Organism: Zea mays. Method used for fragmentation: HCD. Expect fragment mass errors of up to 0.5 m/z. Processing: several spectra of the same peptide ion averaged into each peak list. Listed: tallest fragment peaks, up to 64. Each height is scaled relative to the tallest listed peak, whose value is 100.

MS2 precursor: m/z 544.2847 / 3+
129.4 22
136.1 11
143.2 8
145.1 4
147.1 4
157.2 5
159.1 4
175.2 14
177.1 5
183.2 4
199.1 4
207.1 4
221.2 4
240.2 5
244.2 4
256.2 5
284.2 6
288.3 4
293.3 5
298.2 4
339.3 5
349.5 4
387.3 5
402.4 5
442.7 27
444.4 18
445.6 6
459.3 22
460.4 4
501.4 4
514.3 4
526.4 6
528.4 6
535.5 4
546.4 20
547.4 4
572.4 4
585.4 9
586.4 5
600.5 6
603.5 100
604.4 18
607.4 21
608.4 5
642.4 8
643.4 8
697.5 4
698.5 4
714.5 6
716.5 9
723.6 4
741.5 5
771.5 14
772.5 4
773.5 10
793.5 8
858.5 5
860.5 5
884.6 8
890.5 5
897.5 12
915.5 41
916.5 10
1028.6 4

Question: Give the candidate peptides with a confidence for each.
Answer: KPLSSEESGLGSGNLR
Assignment confidence: near certain, 99%

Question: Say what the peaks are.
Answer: 157.2 [y1-H2O] | 175.2 [y1] | 288.3 [y2] | 339.3 [b3] | 387.3 [y8 2+] | 402.4 [y3] | 459.3 [y4] | 460.4 [y4 isotope] | 528.4 [y5-H2O] | 546.4 [y5] | 547.4 [y5 isotope] | 585.4 [y6-H2O] | 603.5 [y6 or y12 2+] | 642.4 [b6] | 716.5 [y7] | 771.5 [b7] | 772.5 [b7 isotope] | 773.5 [y8] | 858.5 [b8] | 860.5 [y9] | 897.5 [b9-H2O] | 915.5 [b9] | 916.5 [b9 isotope] | 1028.6 [b10]

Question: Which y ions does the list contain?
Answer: y1, y2, y3, y4, y5, y7, y8 and y9.

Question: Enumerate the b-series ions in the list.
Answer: b3, b6, b7, b8, b9 and b10.

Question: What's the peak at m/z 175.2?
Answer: The peak at m/z 175.2 is assigned to y1, which represents the last residue (R), charge 1+.